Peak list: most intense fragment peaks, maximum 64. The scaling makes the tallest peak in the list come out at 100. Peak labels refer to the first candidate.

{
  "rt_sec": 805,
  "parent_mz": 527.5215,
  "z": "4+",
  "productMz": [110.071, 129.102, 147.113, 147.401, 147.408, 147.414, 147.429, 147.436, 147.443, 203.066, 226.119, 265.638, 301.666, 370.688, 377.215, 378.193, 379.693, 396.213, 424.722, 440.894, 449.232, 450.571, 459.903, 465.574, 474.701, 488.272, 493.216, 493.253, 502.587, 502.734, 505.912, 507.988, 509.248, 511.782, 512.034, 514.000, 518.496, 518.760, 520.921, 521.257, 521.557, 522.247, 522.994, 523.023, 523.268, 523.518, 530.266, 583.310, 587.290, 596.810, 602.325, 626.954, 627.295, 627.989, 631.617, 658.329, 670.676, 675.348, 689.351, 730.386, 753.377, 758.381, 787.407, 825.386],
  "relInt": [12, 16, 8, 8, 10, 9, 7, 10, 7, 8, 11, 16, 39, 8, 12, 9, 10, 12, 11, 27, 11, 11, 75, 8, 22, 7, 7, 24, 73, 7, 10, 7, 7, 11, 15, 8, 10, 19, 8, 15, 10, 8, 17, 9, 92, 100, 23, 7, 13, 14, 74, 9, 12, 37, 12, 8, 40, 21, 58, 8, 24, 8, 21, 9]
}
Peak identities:
ion	m/z
precursor-NH3^4 M+1	523.52
precursor-NH3^4	523.27
b13^3	459.90
y5	602.33
b14^3	502.59
b13^2	689.35
y18^3	670.68
y5^2	301.67
y17^3	627.99
b12^3	440.89
b14^2	753.38
y12^2	675.35
y7	787.41
b11^2	596.81
y3	377.22
Imm-H	110.07
y12^3	450.57
y8-H2O^2	449.23
b2	226.12
b7^2	379.69
precursor-H2O^4	523.02
b7-H2O^2	370.69
y6	730.39
b7	758.38
Shortlist:
  PQTRSTSPISHQGQPQTTR (90%)
PTMs: none
Chemical formula: C86H143N31O31
Calculated monoisotopic mass: 2106.0566 Da
Precursor error: +0.1 ppm
Matched intensity: 64%
Observed mass: 2106.057 Da

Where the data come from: Dissociation method: HCD. Source: synthetic peptides.